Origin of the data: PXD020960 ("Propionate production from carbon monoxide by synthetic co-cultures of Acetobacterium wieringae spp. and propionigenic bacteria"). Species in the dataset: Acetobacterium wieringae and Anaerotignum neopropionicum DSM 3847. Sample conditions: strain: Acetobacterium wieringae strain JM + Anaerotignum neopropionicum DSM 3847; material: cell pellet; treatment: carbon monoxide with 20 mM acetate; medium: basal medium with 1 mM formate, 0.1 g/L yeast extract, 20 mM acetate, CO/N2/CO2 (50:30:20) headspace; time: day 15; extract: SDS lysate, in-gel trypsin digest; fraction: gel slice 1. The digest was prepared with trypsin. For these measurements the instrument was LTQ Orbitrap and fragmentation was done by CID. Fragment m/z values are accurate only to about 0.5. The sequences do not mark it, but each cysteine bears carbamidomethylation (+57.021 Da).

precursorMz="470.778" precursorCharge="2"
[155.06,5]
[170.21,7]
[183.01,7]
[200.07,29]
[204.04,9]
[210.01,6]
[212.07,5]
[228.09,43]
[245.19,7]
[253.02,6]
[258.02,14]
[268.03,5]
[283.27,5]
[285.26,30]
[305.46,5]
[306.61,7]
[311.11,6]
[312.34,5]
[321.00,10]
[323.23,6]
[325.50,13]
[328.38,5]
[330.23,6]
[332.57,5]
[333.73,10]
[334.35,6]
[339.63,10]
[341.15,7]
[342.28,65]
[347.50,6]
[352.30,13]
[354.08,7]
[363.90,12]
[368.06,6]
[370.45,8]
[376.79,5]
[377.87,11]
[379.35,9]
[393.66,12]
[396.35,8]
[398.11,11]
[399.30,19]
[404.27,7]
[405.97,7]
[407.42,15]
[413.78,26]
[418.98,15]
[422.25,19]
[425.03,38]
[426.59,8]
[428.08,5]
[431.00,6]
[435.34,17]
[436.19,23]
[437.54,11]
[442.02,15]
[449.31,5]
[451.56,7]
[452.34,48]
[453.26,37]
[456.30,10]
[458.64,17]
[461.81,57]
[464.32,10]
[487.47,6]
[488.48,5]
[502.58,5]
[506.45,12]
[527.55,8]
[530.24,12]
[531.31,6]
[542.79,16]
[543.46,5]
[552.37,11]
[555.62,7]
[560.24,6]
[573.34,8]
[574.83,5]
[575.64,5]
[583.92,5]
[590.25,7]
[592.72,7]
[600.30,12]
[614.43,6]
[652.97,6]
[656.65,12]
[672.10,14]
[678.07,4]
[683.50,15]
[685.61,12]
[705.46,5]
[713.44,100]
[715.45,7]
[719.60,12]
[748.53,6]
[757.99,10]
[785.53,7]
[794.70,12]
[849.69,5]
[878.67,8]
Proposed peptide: NLGLEPIGK
Confidence in the match: 0.95
Modifications: none | Elemental formula: C42H73N11O13 | Monoisotopic mass: 939.5389 Da | Share of listed intensity explained: 25% | Cleavages seen: 5 of 8 | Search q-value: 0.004 | Protein: ABC transporter substrate-binding protein (FXB42_10660, A0A5D0WLT4) | Protein's organism: Acetobacterium wieringae | Order taken from the database: E5-I7, G8-K9
Identified fragments: 204.04 is y2 +GK | 543.46 is y5 +EPI | 713.44 is y7 +GL | 413.78 is y8^2 +L | 228.09 is b2 +NL | 285.26 is b3 +G | 398.11 is b4 +L | 200.07 is a2 | 461.81 is prec-18^2